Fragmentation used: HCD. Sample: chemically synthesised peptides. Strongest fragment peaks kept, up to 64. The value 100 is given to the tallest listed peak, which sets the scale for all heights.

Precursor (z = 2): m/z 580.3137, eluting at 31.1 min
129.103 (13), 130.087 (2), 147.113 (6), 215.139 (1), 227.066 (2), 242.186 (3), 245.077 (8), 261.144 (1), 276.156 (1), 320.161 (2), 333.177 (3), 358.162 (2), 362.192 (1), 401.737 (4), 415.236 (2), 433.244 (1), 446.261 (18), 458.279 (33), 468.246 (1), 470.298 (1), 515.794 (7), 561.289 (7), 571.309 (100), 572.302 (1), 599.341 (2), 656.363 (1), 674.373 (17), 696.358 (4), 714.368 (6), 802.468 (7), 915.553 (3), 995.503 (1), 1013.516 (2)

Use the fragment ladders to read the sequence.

Converting the precursor at m/z 580.3137 (2+) to neutral mass gives 1158.613 Da.

y ladder as read from the C-terminus, with water plus a proton (19.018) as the base:
y1 147.113: +128.095 = K
y2 276.156: +129.043 = E
y3 333.177: +57.021 = G
y4 446.261: +113.084 = L/I
y5 561.289: +115.028 = D
y6 674.373: +113.084 = L/I
y7 802.468: +128.095 = K
y8 915.553: +113.085 = L/I
Last y ion to whole peptide (MH+): 244.07 = possibly D + E (order not shown)

b ladder, starting at 1.007 for a proton, read from the N-terminus:
b2 245.077: +244.070 = possibly D + E, or M(+15.99) + P (order not shown)
b3 358.162: +113.085 = L/I
b5 599.341: +241.179 = possibly K + L/I (order not shown)
b6 714.368: +115.027 = D
b(n) 1013.516: +299.148 = possibly L/I + W (order not shown)
How far from the last b ion to MH+ minus water? 128.09 = K

From these steps alone: [244.070 Da]LKLDLGEK. Any L could be I.

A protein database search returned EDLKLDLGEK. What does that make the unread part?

Gap 244.070 -> ED (244.070)
Whole peptide: calculated 1158.613 Da, measured 1158.613.

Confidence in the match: 0.99
Fragment ions: 129.103 y1-H2O; 130.087 y1-NH3; 147.113 y1; 227.066 b2-H2O; 242.186 internal-LK; 245.077 b2; 276.156 y2; 333.177 y3; 358.162 b3; 401.737 y7++; 446.261 y4; 458.279 y8++; 468.246 b4-H2O; 470.298 internal-DLKL; 515.794 y9++; 561.289 y5; 571.309 p-H2O++; 599.341 b5; 656.363 y6-H2O; 674.373 y6; 696.358 b6-H2O; 714.368 b6; 802.468 y7; 915.553 y8; 995.503 b9-H2O; 1013.516 b9